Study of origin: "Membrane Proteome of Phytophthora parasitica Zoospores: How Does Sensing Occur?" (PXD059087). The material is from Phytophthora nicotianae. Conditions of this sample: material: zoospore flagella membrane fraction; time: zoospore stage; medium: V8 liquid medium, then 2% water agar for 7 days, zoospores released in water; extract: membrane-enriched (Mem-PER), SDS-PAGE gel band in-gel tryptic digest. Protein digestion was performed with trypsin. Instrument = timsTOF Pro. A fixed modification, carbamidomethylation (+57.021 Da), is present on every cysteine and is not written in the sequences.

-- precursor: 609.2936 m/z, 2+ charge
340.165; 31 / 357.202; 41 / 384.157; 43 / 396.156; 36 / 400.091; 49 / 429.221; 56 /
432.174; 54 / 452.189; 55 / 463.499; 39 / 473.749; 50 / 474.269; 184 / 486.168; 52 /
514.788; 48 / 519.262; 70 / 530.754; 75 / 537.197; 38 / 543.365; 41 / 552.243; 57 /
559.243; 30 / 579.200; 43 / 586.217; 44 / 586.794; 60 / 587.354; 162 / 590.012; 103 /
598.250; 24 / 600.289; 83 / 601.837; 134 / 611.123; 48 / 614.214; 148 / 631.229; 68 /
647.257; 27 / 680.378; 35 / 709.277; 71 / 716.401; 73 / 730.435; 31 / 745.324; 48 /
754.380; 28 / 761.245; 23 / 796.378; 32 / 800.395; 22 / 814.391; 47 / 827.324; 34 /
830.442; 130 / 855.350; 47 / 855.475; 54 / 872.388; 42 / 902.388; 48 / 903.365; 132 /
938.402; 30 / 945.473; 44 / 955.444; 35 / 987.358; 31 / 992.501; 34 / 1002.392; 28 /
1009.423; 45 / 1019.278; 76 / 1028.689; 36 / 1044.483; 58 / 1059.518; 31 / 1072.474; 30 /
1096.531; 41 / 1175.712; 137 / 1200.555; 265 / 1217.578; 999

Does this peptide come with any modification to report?
None.

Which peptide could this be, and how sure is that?
TGNDNELEGIR
Est. probability: 0.99

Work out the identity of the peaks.
y4	474.27
y5	587.35
precursor-H2O²⁺	600.29
b6-NH3	614.21
b6	631.23
y6	716.40
y7	830.44
b8-H2O	855.35
y8	945.47
y9	1059.52
precursor	1217.58

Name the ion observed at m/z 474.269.
m/z: 474.269 | Ion: y4 | Description: the last 4 residues (EGIR), charge 1+

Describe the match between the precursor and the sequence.
The calculated value is m/z 609.2915, and the resulting error is +3.5 ppm.

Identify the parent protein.
Uncharacterized protein (L914_00197, W2P7W5), residues 1351 to 1361 (not unique: other genes encoding it, 5).